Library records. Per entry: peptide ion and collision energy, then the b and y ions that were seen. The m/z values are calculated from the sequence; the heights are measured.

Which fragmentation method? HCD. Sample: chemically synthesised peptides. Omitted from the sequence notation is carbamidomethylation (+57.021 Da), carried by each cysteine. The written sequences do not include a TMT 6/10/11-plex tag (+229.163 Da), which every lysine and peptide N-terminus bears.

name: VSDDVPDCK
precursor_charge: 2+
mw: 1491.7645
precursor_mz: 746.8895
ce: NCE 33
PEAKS
mz = 329.239, int = 270, ann = b1
mz = 374.697, int = 10, ann = y4(2+)
mz = 376.276, int = 100, ann = y1
mz = 416.271, int = 70, ann = b2
mz = 531.298, int = 360, ann = b3
mz = 536.306, int = 719, ann = y2
mz = 646.325, int = 999, ann = b4
mz = 651.333, int = 30, ann = y3
mz = 745.393, int = 440, ann = b5
mz = 748.386, int = 849, ann = y4
mz = 847.455, int = 480, ann = y5
mz = 957.473, int = 460, ann = b7
mz = 962.481, int = 240, ann = y6
mz = 1077.508, int = 50, ann = y7
mz = 1117.503, int = 20, ann = b8
mz = 1164.540, int = 290, ann = y8
$$$$

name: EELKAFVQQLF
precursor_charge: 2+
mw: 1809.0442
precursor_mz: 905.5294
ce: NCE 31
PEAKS
mz = 166.086, int = 40, ann = y1
mz = 279.170, int = 30, ann = y2
mz = 359.213, int = 40, ann = b1
mz = 488.255, int = 40, ann = b2
mz = 515.321, int = 50, ann = b5(2+)
mz = 535.287, int = 20, ann = y4
mz = 588.855, int = 170, ann = b6(2+)
mz = 601.339, int = 20, ann = b3
mz = 638.389, int = 250, ann = b7(2+)
mz = 702.419, int = 470, ann = b8(2+)
mz = 766.448, int = 999, ann = b9(2+)
mz = 822.990, int = 509, ann = b10(2+)
mz = 958.597, int = 50, ann = b4
mz = 1029.635, int = 60, ann = b5
mz = 1176.703, int = 100, ann = b6
mz = 1209.719, int = 20, ann = y8
mz = 1275.771, int = 110, ann = b7
mz = 1322.803, int = 30, ann = y9
mz = 1403.830, int = 80, ann = b8
mz = 1451.846, int = 20, ann = y10
$$$$

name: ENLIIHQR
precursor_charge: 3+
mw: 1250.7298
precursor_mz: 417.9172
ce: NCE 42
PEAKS
mz = 175.119, int = 300, ann = y1
mz = 220.622, int = 150, ann = y3(2+)
mz = 277.164, int = 10, ann = y4(2+)
mz = 303.178, int = 180, ann = y2
mz = 359.213, int = 350, ann = b1
mz = 440.236, int = 280, ann = y3
mz = 473.256, int = 999, ann = b2
mz = 553.320, int = 230, ann = y4
mz = 586.340, int = 260, ann = b3
mz = 666.405, int = 30, ann = y5
mz = 699.424, int = 30, ann = b4
$$$$

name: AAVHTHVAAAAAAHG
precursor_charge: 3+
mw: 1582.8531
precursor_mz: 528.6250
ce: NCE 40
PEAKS
mz = 284.135, int = 859, ann = y3
mz = 301.207, int = 110, ann = b1
mz = 304.690, int = 180, ann = b4(2+)
mz = 355.172, int = 110, ann = y4
mz = 355.213, int = 210, ann = b5(2+)
mz = 372.244, int = 619, ann = b2
mz = 423.743, int = 639, ann = b6(2+)
mz = 426.210, int = 120, ann = y5
mz = 471.313, int = 999, ann = b3
mz = 473.277, int = 440, ann = b7(2+)
mz = 508.796, int = 470, ann = b8(2+)
mz = 544.314, int = 589, ann = b9(2+)
mz = 579.833, int = 410, ann = b10(2+)
mz = 608.372, int = 579, ann = b4
mz = 615.351, int = 140, ann = b11(2+)
mz = 639.321, int = 160, ann = y8
mz = 709.419, int = 300, ann = b5
$$$$

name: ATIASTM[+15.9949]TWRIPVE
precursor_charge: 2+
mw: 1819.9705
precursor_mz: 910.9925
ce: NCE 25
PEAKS
mz = 301.207, int = 340, ann = b1
mz = 344.182, int = 529, ann = y3
mz = 402.255, int = 190, ann = b2
mz = 457.266, int = 90, ann = y4
mz = 515.339, int = 340, ann = b3
mz = 586.376, int = 270, ann = b4
mz = 613.367, int = 120, ann = y5
mz = 673.408, int = 160, ann = b5
mz = 682.863, int = 320, ann = b10(2+)
mz = 739.405, int = 999, ann = b11(2+)
mz = 774.456, int = 130, ann = b6
mz = 799.446, int = 90, ann = y6
mz = 837.466, int = 819, ann = b13(2+)
mz = 900.494, int = 110, ann = y7
mz = 921.491, int = 70, ann = b7
mz = 1148.577, int = 50, ann = y9
mz = 1235.609, int = 130, ann = y10
mz = 1306.646, int = 110, ann = y11
mz = 1419.730, int = 60, ann = y12
mz = 1477.803, int = 80, ann = b11
$$$$

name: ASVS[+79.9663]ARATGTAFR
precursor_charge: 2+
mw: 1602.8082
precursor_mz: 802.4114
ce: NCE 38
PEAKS
mz = 175.119, int = 999, ann = y1
mz = 301.207, int = 450, ann = b1
mz = 322.187, int = 60, ann = y2
mz = 388.239, int = 529, ann = b2
mz = 393.224, int = 90, ann = y3
mz = 475.762, int = 140, ann = y9(2+)
mz = 487.308, int = 300, ann = b3
mz = 494.272, int = 30, ann = y4
mz = 551.294, int = 120, ann = y5
mz = 950.517, int = 110, ann = y9
$$$$

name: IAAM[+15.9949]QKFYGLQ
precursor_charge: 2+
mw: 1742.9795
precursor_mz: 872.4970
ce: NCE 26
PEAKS
mz = 147.076, int = 50, ann = y1
mz = 260.160, int = 20, ann = y2
mz = 343.254, int = 240, ann = b1
mz = 414.291, int = 130, ann = b2
mz = 480.245, int = 30, ann = y4
mz = 485.328, int = 90, ann = b3
mz = 559.344, int = 80, ann = b6(2+)
mz = 627.314, int = 20, ann = y5
mz = 632.364, int = 60, ann = b4
mz = 632.878, int = 150, ann = b7(2+)
mz = 701.374, int = 20, ann = y10(2+)
mz = 714.410, int = 420, ann = b8(2+)
mz = 742.920, int = 270, ann = b9(2+)
mz = 760.422, int = 40, ann = b5
mz = 799.462, int = 999, ann = b10(2+)
mz = 984.572, int = 60, ann = y6
mz = 1112.630, int = 80, ann = y7
mz = 1117.680, int = 30, ann = b6
mz = 1259.666, int = 50, ann = y8
mz = 1264.749, int = 40, ann = b7
mz = 1330.703, int = 80, ann = y9
mz = 1401.740, int = 200, ann = y10
$$$$

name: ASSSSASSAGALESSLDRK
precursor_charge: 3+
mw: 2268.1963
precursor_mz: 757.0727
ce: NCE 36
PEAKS
mz = 266.692, int = 999, ann = y2(2+)
mz = 301.207, int = 300, ann = b1
mz = 376.276, int = 400, ann = y1
mz = 467.780, int = 400, ann = y6(2+)
mz = 649.335, int = 200, ann = b5
mz = 720.373, int = 200, ann = b6
mz = 807.405, int = 100, ann = b7
mz = 897.973, int = 100, ann = y16(2+)
mz = 934.552, int = 200, ann = y6
mz = 941.489, int = 100, ann = y17(2+)
mz = 985.005, int = 400, ann = y18(2+)
mz = 1022.495, int = 200, ann = b10
mz = 1093.532, int = 100, ann = b11
mz = 1737.834, int = 200, ann = b17
$$$$

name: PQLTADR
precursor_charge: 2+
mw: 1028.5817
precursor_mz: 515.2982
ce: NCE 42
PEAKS
mz = 175.119, int = 999, ann = y1
mz = 290.146, int = 20, ann = y2
mz = 361.183, int = 30, ann = y3
mz = 455.282, int = 170, ann = b2
mz = 462.231, int = 20, ann = y4
mz = 568.366, int = 110, ann = b3
mz = 575.315, int = 180, ann = y5
mz = 669.413, int = 90, ann = b4
mz = 703.373, int = 20, ann = y6
mz = 740.450, int = 40, ann = b5
mz = 855.477, int = 180, ann = b6
$$$$

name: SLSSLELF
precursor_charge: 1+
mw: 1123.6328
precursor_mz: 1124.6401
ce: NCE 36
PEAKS
mz = 166.086, int = 10, ann = y1
mz = 279.170, int = 10, ann = y2
mz = 317.202, int = 529, ann = b1
mz = 430.286, int = 380, ann = b2
mz = 517.318, int = 549, ann = b3
mz = 604.350, int = 969, ann = b4
mz = 717.434, int = 559, ann = b5
mz = 846.477, int = 999, ann = b6
mz = 959.561, int = 160, ann = b7
$$$$

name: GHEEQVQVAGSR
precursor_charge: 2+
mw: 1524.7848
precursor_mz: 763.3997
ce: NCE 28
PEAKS
mz = 175.119, int = 539, ann = y1
mz = 262.151, int = 80, ann = y2
mz = 287.192, int = 519, ann = b1
mz = 319.172, int = 230, ann = y3
mz = 390.210, int = 360, ann = y4
mz = 424.251, int = 559, ann = b2
mz = 455.235, int = 340, ann = b6(2+)
mz = 489.278, int = 230, ann = y5
mz = 519.264, int = 999, ann = b7(2+)
mz = 553.293, int = 689, ann = b3
mz = 568.799, int = 400, ann = b8(2+)
mz = 604.317, int = 150, ann = b9(2+)
mz = 617.337, int = 270, ann = y6
mz = 620.307, int = 260, ann = y11(2+)
mz = 632.828, int = 100, ann = b10(2+)
mz = 676.344, int = 40, ann = b11(2+)
mz = 682.336, int = 569, ann = b4
mz = 716.405, int = 230, ann = y7
mz = 810.394, int = 460, ann = b5
mz = 844.464, int = 529, ann = y8
mz = 909.463, int = 539, ann = b6
mz = 973.506, int = 769, ann = y9
mz = 1037.521, int = 509, ann = b7
mz = 1102.549, int = 519, ann = y10
mz = 1136.590, int = 390, ann = b8
mz = 1207.627, int = 210, ann = b9
mz = 1239.608, int = 370, ann = y11
mz = 1264.648, int = 90, ann = b10
mz = 1351.680, int = 270, ann = b11
$$$$